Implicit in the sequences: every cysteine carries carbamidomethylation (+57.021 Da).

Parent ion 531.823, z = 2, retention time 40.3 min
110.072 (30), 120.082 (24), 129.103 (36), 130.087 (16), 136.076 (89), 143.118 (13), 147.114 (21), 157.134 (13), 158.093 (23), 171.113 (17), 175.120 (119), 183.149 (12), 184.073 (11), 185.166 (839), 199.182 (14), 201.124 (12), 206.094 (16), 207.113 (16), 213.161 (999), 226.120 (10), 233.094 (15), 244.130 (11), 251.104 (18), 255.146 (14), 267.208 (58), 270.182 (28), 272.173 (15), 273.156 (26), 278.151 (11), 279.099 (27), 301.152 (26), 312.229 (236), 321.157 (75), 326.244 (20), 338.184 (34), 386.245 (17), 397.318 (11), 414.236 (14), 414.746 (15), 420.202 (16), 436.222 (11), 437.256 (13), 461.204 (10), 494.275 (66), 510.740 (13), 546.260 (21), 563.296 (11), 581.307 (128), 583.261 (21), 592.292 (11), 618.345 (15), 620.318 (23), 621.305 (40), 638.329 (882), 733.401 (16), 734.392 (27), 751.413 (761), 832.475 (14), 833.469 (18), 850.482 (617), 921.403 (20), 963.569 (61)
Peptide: VLVLGSGVYR (confidence 99%)
Modified residues: none; Chemical formula: C49H83N13O13; Monoisotopic mass: 1061.6233 Da; Matched intensity: 89%; Protein match: Multifunctional protein CAD (CAD, P27708); Taxon: Homo sapiens; Residues the ladder does not order: none
Fragment assignments: 136.08 is imm Y; 143.12 is int LG-CO; 158.09 is y1-NH3; 171.11 is int LG; 175.12 is y1; 185.17 is a2; 213.16 is b2; 226.12 is int SGV-H2O; 244.13 is int SGV; 270.18 is int VLG; 301.15 is int GSGV; 312.23 is b3; 321.16 is y2-NH3; 326.24 is int LVL; 338.18 is y2; 437.26 is y3; 494.28 is y4; 563.30 is y5-H2O; 581.31 is y5; 620.32 is y6-H2O; 621.31 is y6-NH3; 638.33 is y6; 733.40 is y7-H2O; 734.39 is y7-NH3; 751.41 is y7; 832.48 is y8-H2O; 850.48 is y8; 963.57 is y9

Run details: The sample was prepared from Homo sapiens. Peptide fragmentation: HCD.